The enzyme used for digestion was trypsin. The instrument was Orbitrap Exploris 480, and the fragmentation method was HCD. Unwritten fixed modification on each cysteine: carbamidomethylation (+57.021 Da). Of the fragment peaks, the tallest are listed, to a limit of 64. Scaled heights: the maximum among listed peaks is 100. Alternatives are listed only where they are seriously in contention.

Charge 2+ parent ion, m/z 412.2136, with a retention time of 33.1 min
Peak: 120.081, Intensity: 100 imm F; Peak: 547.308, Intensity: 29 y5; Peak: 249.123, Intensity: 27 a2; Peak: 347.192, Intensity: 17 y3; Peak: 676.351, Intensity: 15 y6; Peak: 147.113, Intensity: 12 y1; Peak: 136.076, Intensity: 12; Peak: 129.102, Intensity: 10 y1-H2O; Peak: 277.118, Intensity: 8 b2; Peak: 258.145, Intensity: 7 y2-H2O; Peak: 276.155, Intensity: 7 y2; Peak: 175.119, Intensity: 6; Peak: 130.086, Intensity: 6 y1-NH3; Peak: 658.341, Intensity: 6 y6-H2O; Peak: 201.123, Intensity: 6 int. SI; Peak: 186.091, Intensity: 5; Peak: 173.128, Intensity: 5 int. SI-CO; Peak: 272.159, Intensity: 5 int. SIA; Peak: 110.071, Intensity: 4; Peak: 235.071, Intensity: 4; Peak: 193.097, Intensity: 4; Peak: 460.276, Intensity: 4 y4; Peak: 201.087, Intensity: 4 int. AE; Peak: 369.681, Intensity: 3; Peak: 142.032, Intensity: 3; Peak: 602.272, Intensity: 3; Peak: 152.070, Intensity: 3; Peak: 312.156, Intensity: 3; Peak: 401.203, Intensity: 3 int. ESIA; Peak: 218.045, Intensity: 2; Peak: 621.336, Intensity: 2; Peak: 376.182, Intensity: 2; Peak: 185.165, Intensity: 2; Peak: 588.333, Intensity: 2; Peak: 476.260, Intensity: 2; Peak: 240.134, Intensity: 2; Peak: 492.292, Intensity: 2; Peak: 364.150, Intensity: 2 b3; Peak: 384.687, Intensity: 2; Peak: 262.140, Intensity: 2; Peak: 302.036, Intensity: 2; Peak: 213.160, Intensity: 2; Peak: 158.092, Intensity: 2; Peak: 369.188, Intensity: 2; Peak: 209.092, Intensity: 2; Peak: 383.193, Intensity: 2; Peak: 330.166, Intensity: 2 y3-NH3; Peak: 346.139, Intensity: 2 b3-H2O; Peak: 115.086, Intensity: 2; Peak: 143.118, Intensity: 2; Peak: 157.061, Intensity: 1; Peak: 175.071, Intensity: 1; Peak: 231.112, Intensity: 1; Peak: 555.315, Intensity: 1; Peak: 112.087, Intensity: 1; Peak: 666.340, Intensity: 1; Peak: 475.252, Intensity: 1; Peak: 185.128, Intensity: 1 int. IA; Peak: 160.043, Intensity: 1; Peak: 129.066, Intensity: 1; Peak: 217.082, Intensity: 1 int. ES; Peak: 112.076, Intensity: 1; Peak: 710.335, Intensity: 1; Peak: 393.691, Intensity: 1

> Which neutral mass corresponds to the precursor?
The calculation (m/z − 1.00728) × 2 returns 822.413 Da.

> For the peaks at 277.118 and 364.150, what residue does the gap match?
They sit 87.032 apart, and that matches serine (S) (residue mass 87.032).

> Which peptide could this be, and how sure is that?
FESIAEK [0.99]

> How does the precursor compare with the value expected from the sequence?
The expected m/z is 412.2134, making the error +0.4 ppm.